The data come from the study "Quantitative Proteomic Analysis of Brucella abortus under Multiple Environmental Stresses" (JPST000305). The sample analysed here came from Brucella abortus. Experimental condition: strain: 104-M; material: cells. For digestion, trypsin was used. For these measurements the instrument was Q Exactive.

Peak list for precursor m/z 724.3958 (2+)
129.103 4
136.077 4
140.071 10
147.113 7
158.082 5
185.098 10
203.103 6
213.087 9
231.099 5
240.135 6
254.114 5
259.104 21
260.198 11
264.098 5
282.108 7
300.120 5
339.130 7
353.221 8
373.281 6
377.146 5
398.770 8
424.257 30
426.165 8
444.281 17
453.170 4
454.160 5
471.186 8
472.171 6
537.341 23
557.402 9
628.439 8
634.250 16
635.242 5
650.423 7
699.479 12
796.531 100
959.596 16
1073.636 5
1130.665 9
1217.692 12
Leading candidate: ETSGNYPAALAILK
Est. probability: 0.99
Mods: none | Share of listed intensity explained: 78% | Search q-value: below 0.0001 | Protein match: enoyl-CoA hydratase (fadB, Q578S1) | Organism: Brucella abortus | Neutral mass: 1446.777 Da
Peak annotations:
y1 147.11
y2 260.20
y3 373.28
y5 557.40
y6 628.44
y7 699.48
y8 796.53
y8(2+) 398.77
y9 959.60
y10 1073.64
y11 1130.67
y12 1217.69
b2 231.10
y1-H2O 129.10
b2-H2O 213.09
b3-H2O 300.12
b5-H2O 471.19
b5-NH3 472.17
b6-H2O 634.25
a2 203.10
internal PAA 240.14
internal SGN 259.10
internal PAAL 353.22
internal PAALA 424.26
internal PAALAI 537.34
Imm-Y 136.08